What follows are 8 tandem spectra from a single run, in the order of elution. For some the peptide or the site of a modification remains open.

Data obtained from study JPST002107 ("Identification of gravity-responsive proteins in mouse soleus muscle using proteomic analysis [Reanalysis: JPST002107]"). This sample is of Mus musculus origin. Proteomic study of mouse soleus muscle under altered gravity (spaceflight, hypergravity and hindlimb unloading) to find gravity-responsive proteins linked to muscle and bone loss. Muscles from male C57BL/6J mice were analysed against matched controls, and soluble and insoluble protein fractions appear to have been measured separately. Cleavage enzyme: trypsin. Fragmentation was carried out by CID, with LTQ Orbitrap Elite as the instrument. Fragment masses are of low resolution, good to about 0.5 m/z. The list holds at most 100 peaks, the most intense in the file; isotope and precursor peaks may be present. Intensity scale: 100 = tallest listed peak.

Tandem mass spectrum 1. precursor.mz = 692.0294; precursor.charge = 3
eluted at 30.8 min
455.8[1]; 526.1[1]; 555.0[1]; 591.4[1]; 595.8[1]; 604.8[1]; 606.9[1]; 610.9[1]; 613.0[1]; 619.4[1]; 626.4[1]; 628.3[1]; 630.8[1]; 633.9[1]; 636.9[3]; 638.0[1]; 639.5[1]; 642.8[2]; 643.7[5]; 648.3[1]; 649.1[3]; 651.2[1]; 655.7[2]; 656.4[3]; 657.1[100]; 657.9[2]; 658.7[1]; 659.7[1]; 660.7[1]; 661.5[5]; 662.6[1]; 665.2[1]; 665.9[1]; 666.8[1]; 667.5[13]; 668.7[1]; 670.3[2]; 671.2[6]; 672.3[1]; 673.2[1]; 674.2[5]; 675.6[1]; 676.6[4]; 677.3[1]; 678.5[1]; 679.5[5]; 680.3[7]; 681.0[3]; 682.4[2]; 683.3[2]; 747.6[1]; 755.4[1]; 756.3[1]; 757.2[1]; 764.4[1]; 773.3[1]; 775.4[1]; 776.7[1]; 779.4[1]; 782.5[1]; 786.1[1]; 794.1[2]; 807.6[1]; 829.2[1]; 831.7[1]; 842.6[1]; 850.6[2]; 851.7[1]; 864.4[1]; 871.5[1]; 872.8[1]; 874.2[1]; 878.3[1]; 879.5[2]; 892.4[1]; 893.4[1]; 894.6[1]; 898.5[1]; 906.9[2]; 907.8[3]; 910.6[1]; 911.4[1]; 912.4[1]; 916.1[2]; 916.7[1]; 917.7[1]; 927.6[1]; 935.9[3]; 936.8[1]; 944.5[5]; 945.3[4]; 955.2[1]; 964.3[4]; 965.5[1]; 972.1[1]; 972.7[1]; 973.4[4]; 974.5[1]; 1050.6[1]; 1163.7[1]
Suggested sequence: K[Carboxymethyl]GSSFQTVSALHRENLNK (prob. 0.35)
Peak labels:
794.1 → b14++
944.5 → y17++

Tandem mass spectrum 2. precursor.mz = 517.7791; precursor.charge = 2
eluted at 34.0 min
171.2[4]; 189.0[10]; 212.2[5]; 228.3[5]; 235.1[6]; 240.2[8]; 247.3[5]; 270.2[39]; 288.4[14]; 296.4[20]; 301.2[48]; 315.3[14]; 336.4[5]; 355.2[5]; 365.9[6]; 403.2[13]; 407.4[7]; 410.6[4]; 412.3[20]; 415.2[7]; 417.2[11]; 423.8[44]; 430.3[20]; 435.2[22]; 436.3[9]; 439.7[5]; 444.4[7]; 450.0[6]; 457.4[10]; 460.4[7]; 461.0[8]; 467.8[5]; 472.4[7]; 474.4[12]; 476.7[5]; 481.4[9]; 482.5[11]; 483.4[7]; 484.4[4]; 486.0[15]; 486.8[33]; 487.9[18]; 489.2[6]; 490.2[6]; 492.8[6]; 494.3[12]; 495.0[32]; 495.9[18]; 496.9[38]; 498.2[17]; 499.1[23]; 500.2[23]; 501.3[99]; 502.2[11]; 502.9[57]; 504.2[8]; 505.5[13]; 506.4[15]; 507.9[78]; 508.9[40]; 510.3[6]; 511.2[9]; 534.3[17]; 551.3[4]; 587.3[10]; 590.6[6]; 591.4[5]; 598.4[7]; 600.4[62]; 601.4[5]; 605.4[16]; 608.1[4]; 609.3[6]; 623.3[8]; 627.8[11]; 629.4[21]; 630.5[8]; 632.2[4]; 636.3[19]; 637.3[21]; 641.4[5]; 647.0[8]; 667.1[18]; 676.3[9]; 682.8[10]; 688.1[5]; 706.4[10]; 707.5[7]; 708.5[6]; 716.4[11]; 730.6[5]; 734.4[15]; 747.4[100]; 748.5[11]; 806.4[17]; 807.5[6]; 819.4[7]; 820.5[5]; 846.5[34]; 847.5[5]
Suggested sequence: none found

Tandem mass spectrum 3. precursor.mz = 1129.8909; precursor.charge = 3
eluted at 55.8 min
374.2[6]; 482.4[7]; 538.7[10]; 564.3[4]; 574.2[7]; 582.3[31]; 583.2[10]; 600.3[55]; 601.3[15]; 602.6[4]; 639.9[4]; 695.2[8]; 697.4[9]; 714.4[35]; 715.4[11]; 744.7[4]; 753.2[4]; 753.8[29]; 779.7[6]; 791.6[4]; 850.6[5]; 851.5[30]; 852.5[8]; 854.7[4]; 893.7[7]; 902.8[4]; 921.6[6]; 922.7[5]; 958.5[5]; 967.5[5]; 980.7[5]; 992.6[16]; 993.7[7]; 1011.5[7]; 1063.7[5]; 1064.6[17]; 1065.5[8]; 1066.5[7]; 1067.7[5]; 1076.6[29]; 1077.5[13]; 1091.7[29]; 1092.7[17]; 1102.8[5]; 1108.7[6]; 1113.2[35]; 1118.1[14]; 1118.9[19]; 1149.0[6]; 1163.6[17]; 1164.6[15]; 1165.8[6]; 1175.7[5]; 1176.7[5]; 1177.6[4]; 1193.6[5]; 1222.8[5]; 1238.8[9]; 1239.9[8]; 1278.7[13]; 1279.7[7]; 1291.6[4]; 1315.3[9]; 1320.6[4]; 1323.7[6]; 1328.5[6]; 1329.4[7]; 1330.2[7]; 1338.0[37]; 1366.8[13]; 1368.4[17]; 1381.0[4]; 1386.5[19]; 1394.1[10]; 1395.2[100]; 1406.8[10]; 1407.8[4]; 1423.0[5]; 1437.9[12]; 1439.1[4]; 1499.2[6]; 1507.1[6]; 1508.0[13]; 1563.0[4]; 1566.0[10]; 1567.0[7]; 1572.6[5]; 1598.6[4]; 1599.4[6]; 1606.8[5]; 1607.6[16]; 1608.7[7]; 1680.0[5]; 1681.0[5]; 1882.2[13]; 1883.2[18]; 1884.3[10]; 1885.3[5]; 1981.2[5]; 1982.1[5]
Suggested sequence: RLLGPQNAAAVFQAQNSDVQ[Deamidated]DSPQHNPEQAR (prob. 0.45); else RLLGPQNAAAVFQAQN[Deamidated]SDVQDSPQHNPEQAR (prob. 0.20); else RLLGPQNAAAVFQAQNSDVQDSPQHNPEQAR with an M+1 precursor (prob. 0.15); else RLLGPQNAAAVFQAQ[Deamidated]NSDVQDSPQHNPEQAR (prob. 0.10)
Species: Mus musculus
Peak labels under the best match:
374.2 → y3+
582.3 → y10++
600.3 → y5+
601.3 → y5+ isotope
639.9 → y11++
697.4 → y6-NH3+
714.4 → y6+
715.4 → y6+ isotope
753.8 → y13++
850.6 → b8+
851.5 → y7+
852.5 → y7+ isotope
921.6 → b9+
992.6 → b10+
993.7 → b10+ isotope
1011.5 → y18++
1063.7 → a11+
1076.6 → y9+
1077.5 → y9+ isotope
1091.7 → b11+
1092.7 → b11+ isotope
1113.2 → b21++
1149.0 → y20++
1163.6 → y10+
1164.6 → y10+ isotope
1238.8 → b12+
1239.9 → b12+ isotope
1278.7 → y11+
1279.7 → y11+ isotope
1338.0 → b25++
1366.8 → b13+
1437.9 → b14+
1439.1 → b14+ isotope
1508.0 → b28++
1566.0 → b15+
1567.0 → b15+ isotope
1607.6 → b30++ or y30-H2O++
1680.0 → b16+
1681.0 → b16+ isotope
1981.2 → b19+
1982.1 → b19+ isotope

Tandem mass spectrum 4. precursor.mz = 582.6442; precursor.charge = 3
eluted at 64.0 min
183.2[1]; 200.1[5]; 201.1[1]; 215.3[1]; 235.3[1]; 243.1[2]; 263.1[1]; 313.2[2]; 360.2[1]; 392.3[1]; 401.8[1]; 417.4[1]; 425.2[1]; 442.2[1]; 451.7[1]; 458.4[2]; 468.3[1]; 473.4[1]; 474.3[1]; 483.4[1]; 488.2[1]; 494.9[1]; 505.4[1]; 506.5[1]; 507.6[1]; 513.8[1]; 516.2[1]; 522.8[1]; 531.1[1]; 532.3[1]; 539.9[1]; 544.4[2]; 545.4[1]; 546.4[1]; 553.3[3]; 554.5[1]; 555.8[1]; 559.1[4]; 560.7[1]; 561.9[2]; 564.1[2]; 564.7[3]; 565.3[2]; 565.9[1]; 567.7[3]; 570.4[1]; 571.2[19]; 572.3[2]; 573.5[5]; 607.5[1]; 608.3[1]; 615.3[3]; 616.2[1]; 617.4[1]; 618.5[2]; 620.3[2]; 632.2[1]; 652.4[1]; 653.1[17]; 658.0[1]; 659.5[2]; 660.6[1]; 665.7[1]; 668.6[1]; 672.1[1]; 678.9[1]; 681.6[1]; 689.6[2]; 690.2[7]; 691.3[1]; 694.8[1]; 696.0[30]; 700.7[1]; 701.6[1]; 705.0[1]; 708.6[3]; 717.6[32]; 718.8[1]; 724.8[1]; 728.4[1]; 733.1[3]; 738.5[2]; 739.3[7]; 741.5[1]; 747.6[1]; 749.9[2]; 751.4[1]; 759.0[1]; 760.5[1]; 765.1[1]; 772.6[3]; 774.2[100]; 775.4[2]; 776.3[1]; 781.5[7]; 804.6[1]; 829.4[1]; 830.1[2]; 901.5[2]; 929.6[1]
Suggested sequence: none found

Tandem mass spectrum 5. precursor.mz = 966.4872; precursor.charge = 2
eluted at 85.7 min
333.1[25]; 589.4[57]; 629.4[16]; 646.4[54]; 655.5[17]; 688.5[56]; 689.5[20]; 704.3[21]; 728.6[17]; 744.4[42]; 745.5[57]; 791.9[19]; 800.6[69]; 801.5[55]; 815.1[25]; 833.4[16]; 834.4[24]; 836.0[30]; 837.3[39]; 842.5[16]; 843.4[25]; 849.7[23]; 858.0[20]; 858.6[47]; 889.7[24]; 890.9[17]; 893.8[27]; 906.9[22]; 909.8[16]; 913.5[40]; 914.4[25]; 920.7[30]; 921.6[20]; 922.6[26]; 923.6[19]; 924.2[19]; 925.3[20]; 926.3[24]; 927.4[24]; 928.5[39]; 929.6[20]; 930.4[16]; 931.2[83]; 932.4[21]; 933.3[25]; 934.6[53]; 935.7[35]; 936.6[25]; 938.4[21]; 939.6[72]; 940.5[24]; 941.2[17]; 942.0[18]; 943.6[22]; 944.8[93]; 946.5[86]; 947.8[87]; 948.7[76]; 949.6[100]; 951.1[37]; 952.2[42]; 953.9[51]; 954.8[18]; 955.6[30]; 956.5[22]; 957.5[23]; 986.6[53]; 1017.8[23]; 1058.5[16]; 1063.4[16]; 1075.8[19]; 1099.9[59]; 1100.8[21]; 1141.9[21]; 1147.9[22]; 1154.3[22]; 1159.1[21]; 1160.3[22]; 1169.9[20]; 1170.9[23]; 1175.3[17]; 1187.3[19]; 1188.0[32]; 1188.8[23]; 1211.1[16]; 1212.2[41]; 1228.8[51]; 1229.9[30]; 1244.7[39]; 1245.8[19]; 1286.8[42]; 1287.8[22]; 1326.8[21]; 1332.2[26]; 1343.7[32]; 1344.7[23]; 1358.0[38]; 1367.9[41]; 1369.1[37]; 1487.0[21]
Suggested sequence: C[Carbamidomethyl]GDLEEELK[Carbamidomethyl]IVTNNLK (prob. 0.60)
Peak labels:
333.1 → b3+
589.4 → y5+
688.5 → y6+
689.5 → y6+ isotope
704.3 → b6+
800.6 → y13++
833.4 → b7+
858.0 → y14++
946.5 → b8+
957.5 → precursor-H2O++
986.6 → y8+
1099.9 → y9+
1100.8 → y9+ isotope
1228.8 → y10+
1229.9 → y10+ isotope
1244.7 → b10+
1245.8 → b10+ isotope
1326.8 → b11-NH3+
1343.7 → b11+
1344.7 → b11+ isotope
1358.0 → y11+
1487.0 → y12+

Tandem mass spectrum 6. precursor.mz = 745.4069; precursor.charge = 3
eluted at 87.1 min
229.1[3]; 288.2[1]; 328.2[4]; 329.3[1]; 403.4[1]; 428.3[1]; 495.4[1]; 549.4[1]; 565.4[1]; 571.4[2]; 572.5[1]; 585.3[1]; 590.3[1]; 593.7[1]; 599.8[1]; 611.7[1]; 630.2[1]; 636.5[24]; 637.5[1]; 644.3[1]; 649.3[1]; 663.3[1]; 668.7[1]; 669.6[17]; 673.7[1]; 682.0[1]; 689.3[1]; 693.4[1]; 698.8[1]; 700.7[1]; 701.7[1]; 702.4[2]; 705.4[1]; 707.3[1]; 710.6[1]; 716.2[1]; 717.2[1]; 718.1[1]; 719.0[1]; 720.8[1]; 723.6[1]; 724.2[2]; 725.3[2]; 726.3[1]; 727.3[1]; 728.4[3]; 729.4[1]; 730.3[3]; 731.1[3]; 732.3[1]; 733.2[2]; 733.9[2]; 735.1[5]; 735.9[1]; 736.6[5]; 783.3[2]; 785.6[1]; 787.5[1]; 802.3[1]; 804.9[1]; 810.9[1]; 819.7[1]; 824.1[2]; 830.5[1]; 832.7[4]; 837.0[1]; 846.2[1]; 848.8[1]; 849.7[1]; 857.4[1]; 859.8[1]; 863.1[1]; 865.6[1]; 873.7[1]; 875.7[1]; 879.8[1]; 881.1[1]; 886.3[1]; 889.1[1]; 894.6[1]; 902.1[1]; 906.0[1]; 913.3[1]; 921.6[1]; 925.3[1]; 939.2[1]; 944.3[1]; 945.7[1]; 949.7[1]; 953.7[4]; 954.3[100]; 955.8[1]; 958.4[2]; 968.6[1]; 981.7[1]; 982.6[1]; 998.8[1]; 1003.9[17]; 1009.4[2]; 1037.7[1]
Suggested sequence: DIVPGD[Carbamidomethyl]IVEVAVGDKVPADIR (prob. 0.15); else DIVPGDIVEVAVGDK[Carbamidomethyl]VPADIR (prob. 0.10); else DIVPGD[Carbamidomethyl]IVEVAVGDKVPADLR (prob. 0.05)
Peak labels under the best match:
229.1 → b2+
328.2 → b3+
571.4 → y5+
572.5 → y5+ isotope
636.5 → y18+++ or b6-H2O+
669.6 → y19+++
832.7 → b16++
954.3 → y18++
1003.9 → y19++

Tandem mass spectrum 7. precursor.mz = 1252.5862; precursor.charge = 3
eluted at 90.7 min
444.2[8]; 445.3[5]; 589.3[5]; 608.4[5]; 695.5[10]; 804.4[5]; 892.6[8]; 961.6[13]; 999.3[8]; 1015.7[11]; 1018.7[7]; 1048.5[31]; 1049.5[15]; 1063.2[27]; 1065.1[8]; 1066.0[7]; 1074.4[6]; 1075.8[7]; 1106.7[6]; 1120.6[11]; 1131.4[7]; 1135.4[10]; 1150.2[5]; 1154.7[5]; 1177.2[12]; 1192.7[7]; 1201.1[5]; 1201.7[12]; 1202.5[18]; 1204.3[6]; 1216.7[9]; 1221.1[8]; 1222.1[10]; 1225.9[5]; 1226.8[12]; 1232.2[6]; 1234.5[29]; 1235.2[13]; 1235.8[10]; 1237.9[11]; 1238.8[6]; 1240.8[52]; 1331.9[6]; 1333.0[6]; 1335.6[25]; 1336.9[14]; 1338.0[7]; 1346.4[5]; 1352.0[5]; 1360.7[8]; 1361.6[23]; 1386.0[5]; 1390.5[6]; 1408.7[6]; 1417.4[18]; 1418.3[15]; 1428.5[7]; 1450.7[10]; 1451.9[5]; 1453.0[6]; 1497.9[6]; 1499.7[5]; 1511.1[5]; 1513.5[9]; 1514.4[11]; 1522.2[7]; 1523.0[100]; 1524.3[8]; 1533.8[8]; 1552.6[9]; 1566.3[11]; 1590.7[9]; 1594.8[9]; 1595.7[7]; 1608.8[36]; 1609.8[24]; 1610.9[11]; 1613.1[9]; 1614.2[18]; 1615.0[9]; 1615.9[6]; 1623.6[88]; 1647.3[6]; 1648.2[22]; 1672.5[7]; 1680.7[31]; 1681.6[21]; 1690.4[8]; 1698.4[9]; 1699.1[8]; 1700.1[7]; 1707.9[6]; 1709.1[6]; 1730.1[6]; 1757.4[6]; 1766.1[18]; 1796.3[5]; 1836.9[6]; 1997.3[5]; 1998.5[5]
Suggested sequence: QPAVDGGSPILGYFIDKC[Carbamidomethyl]EVGTDTWSQC[Carbamidomethyl]NDTPVK with an M+1 precursor (prob. 0.45)
Peak labels:
444.2 → y4+
961.6 → y8+
999.3 → y17++
1015.7 → b19-H2O++
1048.5 → y9+
1049.5 → y9+ isotope
1063.2 → y18++
1065.1 → b20-H2O++
1120.6 → y19++ or y30+++
1177.2 → y20++
1201.7 → b23-H2O++
1216.7 → y10-H2O+
1234.5 → y10+
1335.6 → y11+
1360.7 → y23++
1417.4 → y24++
1450.7 → y12+
1451.9 → y12+ isotope
1497.9 → b15-H2O+
1522.2 → y26++
1590.7 → y14-H2O+
1608.8 → y14+
1609.8 → y14+ isotope
1647.3 → b30-H2O++
1680.7 → y30++
1707.9 → y15+
1730.1 → y31++
1836.9 → y16+

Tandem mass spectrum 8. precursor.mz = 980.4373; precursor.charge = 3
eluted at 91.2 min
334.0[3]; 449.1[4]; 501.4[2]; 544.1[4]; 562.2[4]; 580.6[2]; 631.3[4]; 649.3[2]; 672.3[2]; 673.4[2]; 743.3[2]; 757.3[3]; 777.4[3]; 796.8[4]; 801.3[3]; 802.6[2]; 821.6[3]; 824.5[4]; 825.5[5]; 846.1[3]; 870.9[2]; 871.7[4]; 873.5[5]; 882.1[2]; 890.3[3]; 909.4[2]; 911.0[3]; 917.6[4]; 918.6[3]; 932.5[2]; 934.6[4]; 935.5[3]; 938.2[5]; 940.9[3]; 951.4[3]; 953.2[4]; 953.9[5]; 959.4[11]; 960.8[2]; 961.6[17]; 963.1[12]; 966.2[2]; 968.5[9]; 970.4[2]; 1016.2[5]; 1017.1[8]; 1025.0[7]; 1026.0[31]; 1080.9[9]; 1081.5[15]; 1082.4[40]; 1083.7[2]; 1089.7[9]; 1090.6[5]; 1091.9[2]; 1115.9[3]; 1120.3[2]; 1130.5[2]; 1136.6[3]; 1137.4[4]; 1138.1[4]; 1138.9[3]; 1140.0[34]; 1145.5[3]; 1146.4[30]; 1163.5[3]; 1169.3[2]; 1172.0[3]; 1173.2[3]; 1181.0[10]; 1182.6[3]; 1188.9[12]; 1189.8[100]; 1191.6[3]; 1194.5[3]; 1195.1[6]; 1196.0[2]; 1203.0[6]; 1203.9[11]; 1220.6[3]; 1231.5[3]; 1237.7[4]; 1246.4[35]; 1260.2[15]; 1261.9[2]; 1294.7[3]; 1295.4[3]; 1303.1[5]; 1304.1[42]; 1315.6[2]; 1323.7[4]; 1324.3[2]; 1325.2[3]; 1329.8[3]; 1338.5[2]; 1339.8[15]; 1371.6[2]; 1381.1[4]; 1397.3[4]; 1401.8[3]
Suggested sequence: M[Oxidation]DADLSQLQTEVEEAVQEC[Carbamidomethyl]RNAEEK with an M+1 precursor (prob. 0.75)
Peak labels:
334.0 → b3+
449.1 → b4+
562.2 → b5+
649.3 → b6+
777.4 → b7+
890.3 → b8+
1017.1 → b18++
1081.5 → y18++
1163.5 → y9+
1188.9 → y20++